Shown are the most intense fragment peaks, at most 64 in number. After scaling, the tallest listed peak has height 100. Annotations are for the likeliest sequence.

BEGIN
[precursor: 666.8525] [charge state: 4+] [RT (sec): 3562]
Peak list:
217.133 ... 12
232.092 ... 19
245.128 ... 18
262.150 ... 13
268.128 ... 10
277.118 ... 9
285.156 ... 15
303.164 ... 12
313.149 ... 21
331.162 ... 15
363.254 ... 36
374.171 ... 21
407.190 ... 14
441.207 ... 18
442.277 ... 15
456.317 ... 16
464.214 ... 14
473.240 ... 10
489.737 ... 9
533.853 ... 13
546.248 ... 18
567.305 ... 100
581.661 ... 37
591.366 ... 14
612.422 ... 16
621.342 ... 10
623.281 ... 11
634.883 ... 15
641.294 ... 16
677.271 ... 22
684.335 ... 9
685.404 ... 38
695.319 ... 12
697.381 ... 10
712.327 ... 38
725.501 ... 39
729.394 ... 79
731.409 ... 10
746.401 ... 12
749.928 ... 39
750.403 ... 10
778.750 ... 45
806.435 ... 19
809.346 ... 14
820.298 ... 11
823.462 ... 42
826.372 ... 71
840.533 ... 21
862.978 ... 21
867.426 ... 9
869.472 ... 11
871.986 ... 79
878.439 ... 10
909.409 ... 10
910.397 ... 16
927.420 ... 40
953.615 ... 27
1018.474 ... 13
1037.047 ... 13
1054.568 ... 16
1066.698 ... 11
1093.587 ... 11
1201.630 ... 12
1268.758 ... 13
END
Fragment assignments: 232.09 b3; 245.13 y2-NH3; 262.15 y2; 303.16 a4; 313.15 b4-H2O; 331.16 b4; 374.17 y3-NH3; 473.24 internal FPLD; 567.31 y9 2+; 621.34 y15 3+; 697.38 y17 3+; 778.75 y19 3+; 806.44 y13 2+; 862.98 y14 2+; 878.44 y7; 1037.05 y17-NH3 2+
Rank 1: SGSVFPLDHLIHLDVRPYLNESR, probability 90%
Precursor error: -0.4 ppm; Share of listed intensity explained: 26%; Cleavages seen: 9 of 22; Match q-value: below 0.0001

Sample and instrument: Sample from Arabidopsis thaliana. Recorded for this sample: extract: IgG bead affinity purification, in-gel tryptic digest. Enzyme: trypsin. Instrument = maXis.